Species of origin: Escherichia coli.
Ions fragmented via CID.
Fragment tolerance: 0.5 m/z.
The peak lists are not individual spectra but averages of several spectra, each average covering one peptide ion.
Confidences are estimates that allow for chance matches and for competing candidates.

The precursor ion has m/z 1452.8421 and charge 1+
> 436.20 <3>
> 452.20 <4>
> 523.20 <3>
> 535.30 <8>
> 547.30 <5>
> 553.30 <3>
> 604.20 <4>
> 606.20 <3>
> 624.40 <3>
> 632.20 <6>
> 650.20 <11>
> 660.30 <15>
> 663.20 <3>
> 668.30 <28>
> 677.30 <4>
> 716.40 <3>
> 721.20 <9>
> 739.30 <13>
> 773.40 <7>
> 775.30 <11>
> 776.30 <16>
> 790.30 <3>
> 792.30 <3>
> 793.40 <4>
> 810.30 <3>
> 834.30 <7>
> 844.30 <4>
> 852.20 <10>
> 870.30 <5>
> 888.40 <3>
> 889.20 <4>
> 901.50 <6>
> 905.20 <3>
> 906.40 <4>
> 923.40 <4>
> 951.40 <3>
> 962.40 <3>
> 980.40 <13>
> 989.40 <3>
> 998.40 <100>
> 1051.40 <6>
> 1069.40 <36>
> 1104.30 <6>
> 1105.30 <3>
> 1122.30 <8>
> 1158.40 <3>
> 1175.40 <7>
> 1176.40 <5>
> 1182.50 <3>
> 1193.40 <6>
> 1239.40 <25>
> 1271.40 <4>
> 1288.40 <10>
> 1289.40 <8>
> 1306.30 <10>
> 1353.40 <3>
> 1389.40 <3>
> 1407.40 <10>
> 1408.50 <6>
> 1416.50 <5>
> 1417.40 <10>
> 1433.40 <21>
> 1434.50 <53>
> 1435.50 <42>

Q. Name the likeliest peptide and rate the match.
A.
- VNGIAPGAILTDALK, probability 0.99

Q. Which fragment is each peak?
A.
* 660.30 = y6
* 775.30 = b9-H2O
* 980.40 = y10-H2O
* 998.40 = y10
* 1069.40 = y11
* 1239.40 = y13
* 1288.40 = b14-H2O
* 1289.40 = b14-H2O iso1
* 1306.30 = b14
* 1434.50 = precursor-H2O

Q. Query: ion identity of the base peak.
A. The ion at m/z 998.40 is y10, corresponding to the last 10 residues (PGAILTDALK), charge 1+.

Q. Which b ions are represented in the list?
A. b14.